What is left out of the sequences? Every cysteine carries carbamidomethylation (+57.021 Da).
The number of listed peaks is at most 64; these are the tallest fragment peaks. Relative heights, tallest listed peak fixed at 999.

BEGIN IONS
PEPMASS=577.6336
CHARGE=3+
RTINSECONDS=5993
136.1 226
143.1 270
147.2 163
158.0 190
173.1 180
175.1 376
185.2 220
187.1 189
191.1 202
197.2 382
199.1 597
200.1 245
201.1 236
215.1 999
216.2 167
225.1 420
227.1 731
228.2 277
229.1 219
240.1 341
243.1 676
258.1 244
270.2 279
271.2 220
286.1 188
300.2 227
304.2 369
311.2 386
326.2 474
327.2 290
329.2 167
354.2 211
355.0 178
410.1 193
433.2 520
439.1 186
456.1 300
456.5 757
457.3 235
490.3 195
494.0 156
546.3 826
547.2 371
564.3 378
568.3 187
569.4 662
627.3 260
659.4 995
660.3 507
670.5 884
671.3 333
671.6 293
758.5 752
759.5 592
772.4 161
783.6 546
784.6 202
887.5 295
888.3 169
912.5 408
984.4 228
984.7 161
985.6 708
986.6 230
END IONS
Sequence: EQAVTAFPEVIIEER (confident, 99%)
Mods: none; Elemental formula: C77H123N19O26; Intensity explained: 26%; Bond coverage: 9 of 14; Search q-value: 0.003; Organism: Prymnesium parvum
Annotation:
mz,ion
175.1,y1
240.1,b2-18
258.1,b2
304.2,y2
329.2,b3
410.1,b4-18
433.2,y3
546.3,y4
547.2,y4 M+1
659.4,y5
660.3,y5 M+1
758.5,y6
887.5,y7
888.3,y7 M+1

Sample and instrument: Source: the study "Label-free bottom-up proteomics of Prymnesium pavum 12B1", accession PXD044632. The sample is from Prymnesium parvum. The sample: strain: 12B1; material: lyophilized cell pellet; extract: tryptic peptides (urea/SDS lysate). Digestion: trypsin. How were the spectra acquired? On Orbitrap Fusion, using HCD. Fragment masses are of low resolution, good to about 0.5 m/z.